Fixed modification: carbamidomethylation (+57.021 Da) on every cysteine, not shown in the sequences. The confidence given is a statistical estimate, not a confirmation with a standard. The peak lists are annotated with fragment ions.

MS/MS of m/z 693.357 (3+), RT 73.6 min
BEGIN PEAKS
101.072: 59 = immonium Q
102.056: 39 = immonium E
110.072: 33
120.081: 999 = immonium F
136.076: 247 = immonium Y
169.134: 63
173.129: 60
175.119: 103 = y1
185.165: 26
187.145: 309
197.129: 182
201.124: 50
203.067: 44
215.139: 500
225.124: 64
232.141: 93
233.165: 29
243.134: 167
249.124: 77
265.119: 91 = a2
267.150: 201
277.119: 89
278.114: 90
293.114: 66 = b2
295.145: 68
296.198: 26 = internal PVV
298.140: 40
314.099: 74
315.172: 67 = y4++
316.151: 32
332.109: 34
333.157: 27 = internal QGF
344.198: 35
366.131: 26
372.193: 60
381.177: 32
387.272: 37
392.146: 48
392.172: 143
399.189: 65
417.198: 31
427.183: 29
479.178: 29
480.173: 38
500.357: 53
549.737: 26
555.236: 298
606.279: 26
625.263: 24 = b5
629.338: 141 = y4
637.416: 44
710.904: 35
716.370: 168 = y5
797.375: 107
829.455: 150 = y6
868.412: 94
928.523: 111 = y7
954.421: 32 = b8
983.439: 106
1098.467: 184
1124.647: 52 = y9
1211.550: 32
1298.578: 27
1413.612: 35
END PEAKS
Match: YEQGFITDPVVLSPK[GG]DR
Conf.: very high, 99%
Species: Homo sapiens
Residues whose order the peaks leave open: Y1-E2, Q3-F5, I6-D8, P9-V10, P14-D16

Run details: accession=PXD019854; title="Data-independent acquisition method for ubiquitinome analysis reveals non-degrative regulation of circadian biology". The origin of the sample is Homo sapiens. Sample conditions: strain: U2OS; material: cells; treatment: MG132 (proteasome inhibitor); dose: 10 µM; time: 4 h; medium: DMEM with 10% fetal bovine serum; extract: diGly (K-ε-GG) antibody enrichment; fraction: pool P2. The proteins underwent trypsin digestion. Fragment spectra were generated by HCD and measured on Q Exactive.